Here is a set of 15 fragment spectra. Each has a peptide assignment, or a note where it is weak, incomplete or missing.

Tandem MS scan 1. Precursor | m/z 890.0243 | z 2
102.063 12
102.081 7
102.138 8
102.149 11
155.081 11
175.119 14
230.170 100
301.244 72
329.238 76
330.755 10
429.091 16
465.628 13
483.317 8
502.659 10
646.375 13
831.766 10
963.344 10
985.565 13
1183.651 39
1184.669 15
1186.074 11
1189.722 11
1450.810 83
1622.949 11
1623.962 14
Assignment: [TMT6plex]-VPGLPTPIENMILR
Posterior probability: 0.90
Bond coverage: 5 of 13; Protein match: Pre-mRNA-processing-splicing factor 8 (Prpf8, G3V6H2); Species: Rattus norvegicus
Identified fragments: 230.170 tag ion, 1450.810 y13, 329.238 b1, 301.244 a1, 1183.651 y10, 175.119 y1, 646.375 y5, 155.081 PG internal, 483.317 b3

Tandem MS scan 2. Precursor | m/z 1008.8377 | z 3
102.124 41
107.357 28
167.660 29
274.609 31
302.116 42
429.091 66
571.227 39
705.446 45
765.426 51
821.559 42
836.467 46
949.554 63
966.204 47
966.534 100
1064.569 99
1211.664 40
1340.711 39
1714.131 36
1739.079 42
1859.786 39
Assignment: [TMT6plex]-LC[Carbamidomethyl]YVALDFEQEM[Oxidation]ATAASSSSLEK[TMT6plex]
Posterior probability: 0.90
Bond coverage: 8 of 22
Identified fragments: 966.534 y7, 1064.569 b7, 949.554 b6, 765.426 b4, 836.467 b5, 705.446 y4, 1211.664 b8, 1340.711 b9

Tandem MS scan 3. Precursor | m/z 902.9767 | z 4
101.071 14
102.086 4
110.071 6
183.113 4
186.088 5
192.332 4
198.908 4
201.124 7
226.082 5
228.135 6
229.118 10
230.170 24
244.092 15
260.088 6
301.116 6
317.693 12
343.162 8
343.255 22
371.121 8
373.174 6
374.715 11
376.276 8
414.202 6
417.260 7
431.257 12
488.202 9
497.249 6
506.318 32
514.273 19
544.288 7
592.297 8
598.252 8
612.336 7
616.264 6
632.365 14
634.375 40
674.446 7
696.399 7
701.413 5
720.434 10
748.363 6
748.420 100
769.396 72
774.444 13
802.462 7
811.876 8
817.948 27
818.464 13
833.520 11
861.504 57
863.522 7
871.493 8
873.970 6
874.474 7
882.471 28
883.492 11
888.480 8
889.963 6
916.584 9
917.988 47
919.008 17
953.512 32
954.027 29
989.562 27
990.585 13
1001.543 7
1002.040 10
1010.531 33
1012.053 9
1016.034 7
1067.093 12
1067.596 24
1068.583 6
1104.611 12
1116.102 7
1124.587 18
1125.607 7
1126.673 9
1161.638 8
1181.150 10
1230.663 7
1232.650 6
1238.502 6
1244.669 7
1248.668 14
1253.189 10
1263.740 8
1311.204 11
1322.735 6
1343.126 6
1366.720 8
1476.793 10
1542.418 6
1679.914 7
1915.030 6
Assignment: [TMT6plex]-IYQNIQDGSLDLNAAESGVQHK[TMT6plex]PSAPQGGR
Posterior probability: 0.99
Bond coverage: 17 of 29; Protein match: Ras-related protein Rab-14 (Rab14, P61107); Species: Rattus norvegicus
Identified fragments: 748.420 b4, 769.396 y8, 861.504 b5, 917.988 y16++, 634.375 b3, 1010.531 y18++, 953.512 y17++, 506.318 b2, 882.471 y15++, 989.562 b6, 817.948 y14++, 230.170 tag ion, 343.255 b1, 514.273 y5, 1124.587 y20++, 244.092 QD internal, 101.071 imm(Q), 632.365 y10++, 774.444 y13++, 720.434 QHK[TMT6plex]P internal, 229.118 LD internal, 343.162 DLN internal, 874.474 y15-NH3++ iso1, 201.124 SL internal, 696.399 y11++, 612.336 y16+++, 228.135 NI internal, 301.116 QDG internal, 260.088 DGS internal, 414.202 IQDG internal, 373.174 DGSL internal, 497.249 y5-NH3, 110.071 imm(H), 873.970 y15-NH3++, 186.088 NA internal, 183.113 SL-H2O internal

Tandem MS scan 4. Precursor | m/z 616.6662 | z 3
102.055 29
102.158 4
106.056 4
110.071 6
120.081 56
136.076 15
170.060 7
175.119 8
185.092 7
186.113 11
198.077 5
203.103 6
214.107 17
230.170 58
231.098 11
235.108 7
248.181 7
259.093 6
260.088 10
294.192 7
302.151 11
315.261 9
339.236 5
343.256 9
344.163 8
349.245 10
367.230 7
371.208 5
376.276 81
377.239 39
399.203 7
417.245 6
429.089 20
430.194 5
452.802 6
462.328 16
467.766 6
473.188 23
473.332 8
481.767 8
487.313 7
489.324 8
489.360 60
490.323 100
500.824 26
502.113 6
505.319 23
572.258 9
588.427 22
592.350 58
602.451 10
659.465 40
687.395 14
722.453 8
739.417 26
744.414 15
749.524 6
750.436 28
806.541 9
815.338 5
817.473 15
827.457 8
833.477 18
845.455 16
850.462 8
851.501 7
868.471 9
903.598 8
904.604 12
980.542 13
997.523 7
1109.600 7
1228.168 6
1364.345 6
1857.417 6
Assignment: [TMT6plex]-FIPYTEEFSEK[TMT6plex]
Posterior probability: 0.99
Bond coverage: 9 of 10; Protein match: SEC23-interacting protein (Sec23ip, A6IA18); Species: Rattus norvegicus
Identified fragments: 490.323 b2, 376.276 y1, 592.350 y3, 230.170 tag ion, 120.081 imm(F), 377.239 b1, 102.055 imm(E), 750.436 b4, 739.417 y4, 505.319 y2, 833.477 b5-H2O, 462.328 a2, 136.076 imm(Y), 980.542 b6, 231.098 TE internal, 349.245 a1, 868.471 y5, 850.462 y5-H2O, 851.501 b5, 487.313 y2-H2O, 235.108 FS internal, 997.523 y6, 203.103 TE-CO internal, 259.093 EE internal

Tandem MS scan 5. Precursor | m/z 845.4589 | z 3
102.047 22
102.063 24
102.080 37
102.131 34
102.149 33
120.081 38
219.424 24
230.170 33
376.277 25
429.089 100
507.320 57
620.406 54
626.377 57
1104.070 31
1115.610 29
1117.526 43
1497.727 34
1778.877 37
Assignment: [TMT6plex]-GEPISC[Carbamidomethyl]EDLGVSGALTVLMK[TMT6plex]
Posterior probability: 0.60
Identified fragments: 626.377 b4, 507.320 y2, 620.406 y3, 230.170 tag ion, 376.277 y1

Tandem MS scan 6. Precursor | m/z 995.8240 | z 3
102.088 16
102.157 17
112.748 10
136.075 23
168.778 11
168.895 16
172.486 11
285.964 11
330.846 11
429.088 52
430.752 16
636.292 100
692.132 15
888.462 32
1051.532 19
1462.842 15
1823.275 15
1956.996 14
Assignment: [TMT6plex]-VVESEDYSQQLEIVC[Carbamidomethyl]LIDPGC[Carbamidomethyl]FR
Posterior probability: 0.60
Identified fragments: 636.292 y5, 888.462 b6, 136.075 imm(Y), 1051.532 b7

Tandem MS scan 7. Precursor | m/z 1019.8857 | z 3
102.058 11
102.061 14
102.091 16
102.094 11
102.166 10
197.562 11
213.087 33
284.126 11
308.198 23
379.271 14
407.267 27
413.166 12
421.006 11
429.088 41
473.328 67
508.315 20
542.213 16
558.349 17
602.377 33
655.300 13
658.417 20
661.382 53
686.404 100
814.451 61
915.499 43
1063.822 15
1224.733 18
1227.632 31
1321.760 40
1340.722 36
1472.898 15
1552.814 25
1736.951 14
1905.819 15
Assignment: [TMT6plex]-GTGLQPGEEELPDIAPPLVTPDEPK[TMT6plex]
Posterior probability: 0.90
Bond coverage: 7 of 24; Protein match: Ubiquitin carboxyl-terminal hydrolase (Usp5, A6ILL7); Species: Rattus norvegicus
Identified fragments: 686.404 b5, 473.328 y2, 814.451 y5, 661.382 y10++, 915.499 y6, 1321.760 y10, 213.087 PD internal, 602.377 y3, 407.267 PPLV internal, 308.198 PPL internal, 508.315 PPLVT internal, 558.349 b4, 542.213 PGEEE internal, 413.166 PGEE internal, 284.126 PGE internal

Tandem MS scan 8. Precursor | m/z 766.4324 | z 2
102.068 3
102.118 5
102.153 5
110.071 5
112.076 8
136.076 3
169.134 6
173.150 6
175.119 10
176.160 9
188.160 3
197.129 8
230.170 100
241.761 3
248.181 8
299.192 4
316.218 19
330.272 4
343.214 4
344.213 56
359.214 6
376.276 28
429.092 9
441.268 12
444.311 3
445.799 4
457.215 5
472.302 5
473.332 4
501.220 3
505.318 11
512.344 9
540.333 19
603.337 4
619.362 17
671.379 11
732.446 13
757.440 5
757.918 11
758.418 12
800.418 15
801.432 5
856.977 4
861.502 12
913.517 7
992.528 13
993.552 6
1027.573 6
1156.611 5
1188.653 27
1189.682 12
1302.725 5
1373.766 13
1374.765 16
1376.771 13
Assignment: [TMT6plex]-NPVMELNEK[TMT6plex]
Posterior probability: 0.99
Bond coverage: 8 of 8
Identified fragments: 230.170 tag ion, 344.213 b1, 376.276 y1, 1188.653 y8, 316.218 a1, 540.333 b3, 619.362 y3, 800.418 b5, 992.528 y6, 732.446 y4, 758.418 parent-NH3++ iso1, 441.268 b2, 671.379 b4, 757.918 parent-NH3++, 505.318 y2, 512.344 a3, 197.129 PV internal, 169.134 PV-CO internal, 457.215 PVME internal

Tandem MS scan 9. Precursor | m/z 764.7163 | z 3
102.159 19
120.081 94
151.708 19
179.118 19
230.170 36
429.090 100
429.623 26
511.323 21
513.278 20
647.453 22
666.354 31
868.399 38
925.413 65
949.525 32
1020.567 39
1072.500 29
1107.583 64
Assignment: [TMT6plex]-YDADSSGFISAAELSNFLR
Posterior probability: 0.90
Bond coverage: 6 of 18; Protein match: Secretagogin (Scgn, Q6R556); Species: Rattus norvegicus
Identified fragments: 120.081 imm(F), 925.413 b7, 1107.583 y10, 1020.567 y9, 868.399 b6, 949.525 y8, 1072.500 b8

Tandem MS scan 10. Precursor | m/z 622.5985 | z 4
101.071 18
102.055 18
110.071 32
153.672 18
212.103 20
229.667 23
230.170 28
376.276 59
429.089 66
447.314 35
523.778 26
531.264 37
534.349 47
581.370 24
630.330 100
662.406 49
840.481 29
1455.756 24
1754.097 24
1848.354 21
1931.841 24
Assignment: [TMT6plex]-GEDVPLTEQTVSQVLQSAK[TMT6plex]
Posterior probability: 0.90
Bond coverage: 7 of 18; Protein match: Coatomer subunit zeta (Copz1, A6KD05); Species: Rattus norvegicus
Identified fragments: 630.330 b4, 376.276 y1, 662.406 y4, 534.349 y3, 531.264 b3, 447.314 y2, 840.481 b6, 230.170 tag ion, 101.071 imm(Q), 102.055 imm(E)

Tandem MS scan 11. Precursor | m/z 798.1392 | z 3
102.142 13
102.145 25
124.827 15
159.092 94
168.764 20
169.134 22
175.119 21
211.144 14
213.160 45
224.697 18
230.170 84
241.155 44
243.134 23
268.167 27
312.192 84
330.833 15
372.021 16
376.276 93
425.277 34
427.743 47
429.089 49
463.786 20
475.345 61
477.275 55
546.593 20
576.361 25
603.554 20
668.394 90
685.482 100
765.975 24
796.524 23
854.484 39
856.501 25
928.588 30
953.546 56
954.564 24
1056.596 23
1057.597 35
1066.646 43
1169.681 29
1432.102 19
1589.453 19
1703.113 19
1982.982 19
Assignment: [TMT6plex]-VPAGNWVLIEGVDQPIVK[TMT6plex]
Posterior probability: 0.90
Bond coverage: 5 of 17; Protein match: 116 kDa U5 small nuclear ribonucleoprotein component (Eftud2, F1LM66); Species: Rattus norvegicus
Identified fragments: 685.482 y4, 159.092 imm(W), 376.276 y1, 668.394 b5, 230.170 tag ion, 475.345 y2, 953.546 b7, 1066.646 y8-H2O, 796.524 y5-NH3

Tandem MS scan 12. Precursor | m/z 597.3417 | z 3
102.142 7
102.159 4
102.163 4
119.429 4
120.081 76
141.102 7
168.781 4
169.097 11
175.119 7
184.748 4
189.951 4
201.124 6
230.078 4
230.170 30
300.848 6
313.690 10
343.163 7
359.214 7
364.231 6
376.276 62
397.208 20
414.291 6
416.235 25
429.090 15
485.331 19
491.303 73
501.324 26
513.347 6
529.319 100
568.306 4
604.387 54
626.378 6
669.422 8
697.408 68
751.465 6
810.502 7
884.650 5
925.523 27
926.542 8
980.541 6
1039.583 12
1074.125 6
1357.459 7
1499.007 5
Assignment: [TMT6plex]-EGIPALDNFLDK[TMT6plex]
Posterior probability: 0.99
Bond coverage: 11 of 11
Identified fragments: 529.319 b3, 120.081 imm(F), 491.303 y2, 697.408 b5, 376.276 y1, 604.387 y3, 230.170 tag ion, 925.523 b7, 501.324 a3, 416.235 b2, 397.208 PALD internal, 169.097 PA internal, 359.214 b1, 810.502 b6, 141.102 PA-CO internal, 343.163 LDN internal, 751.465 y4, 626.378 b4, 980.541 y6, 230.078 DN internal

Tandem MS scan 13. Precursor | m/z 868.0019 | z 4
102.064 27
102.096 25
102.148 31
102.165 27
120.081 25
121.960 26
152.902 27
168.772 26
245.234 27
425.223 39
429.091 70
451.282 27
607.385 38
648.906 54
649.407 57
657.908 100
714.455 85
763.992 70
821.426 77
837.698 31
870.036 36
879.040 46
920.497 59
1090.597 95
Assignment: [TMT6plex]-K[TMT6plex]EVVEAVTIVETPPMVVVGIVGYVETPR
Posterior probability: 0.90
Bond coverage: 8 of 27; Protein match: Large ribosomal subunit protein uL3 (Rpl3, P21531); Species: Rattus norvegicus
Identified fragments: 657.908 b8++, 1090.597 y10, 714.455 b9++, 821.426 y7, 763.992 b10++, 920.497 y8, 649.407 b8-NH3++, 648.906 b8-H2O++, 879.040 b12++, 607.385 b7++, 870.036 b12-H2O++

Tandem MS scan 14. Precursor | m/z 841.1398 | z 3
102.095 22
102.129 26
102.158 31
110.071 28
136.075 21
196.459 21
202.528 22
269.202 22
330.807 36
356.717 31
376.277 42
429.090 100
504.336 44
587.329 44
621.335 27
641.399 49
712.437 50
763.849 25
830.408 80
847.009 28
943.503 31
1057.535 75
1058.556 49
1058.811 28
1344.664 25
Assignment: [TMT6plex]-DLEENLNIAINVIEAHQK[TMT6plex]
Posterior probability: 0.90
Bond coverage: 8 of 17; Protein match: Ataxin-10 (Atxn10, Q9ER24); Species: Rattus norvegicus
Identified fragments: 830.408 b5, 1057.535 b7, 712.437 y4, 641.399 y3, 587.329 b3, 504.336 y2, 376.277 y1, 943.503 b6, 356.717 y4++, 110.071 imm(H)

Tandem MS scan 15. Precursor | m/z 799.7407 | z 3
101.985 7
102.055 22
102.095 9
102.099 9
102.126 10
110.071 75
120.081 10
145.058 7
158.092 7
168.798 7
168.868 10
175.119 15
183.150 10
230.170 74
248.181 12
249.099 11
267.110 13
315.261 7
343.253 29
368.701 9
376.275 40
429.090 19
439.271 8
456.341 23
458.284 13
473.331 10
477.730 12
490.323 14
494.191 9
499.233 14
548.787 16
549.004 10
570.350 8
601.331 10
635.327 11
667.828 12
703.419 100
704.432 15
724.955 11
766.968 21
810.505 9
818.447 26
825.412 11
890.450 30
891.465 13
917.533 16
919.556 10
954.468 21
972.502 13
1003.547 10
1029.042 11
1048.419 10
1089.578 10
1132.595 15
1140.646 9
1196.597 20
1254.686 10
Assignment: [TMT6plex]-EFTM[Oxidation]AEIEHFVDPTEK[TMT6plex]
Posterior probability: 0.90
Bond coverage: 5 of 15; Protein match: Glycine--tRNA ligase (Gars1, Q5I0G4); Species: Rattus norvegicus
Identified fragments: 703.419 y4, 110.071 imm(H), 230.170 tag ion, 376.275 y1, 890.450 b6-CH4SO, 818.447 y5, 102.055 imm(E), 499.233 HFVD internal, 825.412 b5, 601.331 y8++, 120.081 imm(F)

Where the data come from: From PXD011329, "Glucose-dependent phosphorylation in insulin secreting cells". Organism of origin: Rattus norvegicus. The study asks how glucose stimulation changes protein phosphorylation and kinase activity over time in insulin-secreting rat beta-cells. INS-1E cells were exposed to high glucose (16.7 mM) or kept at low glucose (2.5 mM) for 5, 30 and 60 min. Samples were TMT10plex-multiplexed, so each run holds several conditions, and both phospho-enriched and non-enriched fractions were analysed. Digestion: trypsin. The instrument in this experiment was LTQ Orbitrap Elite.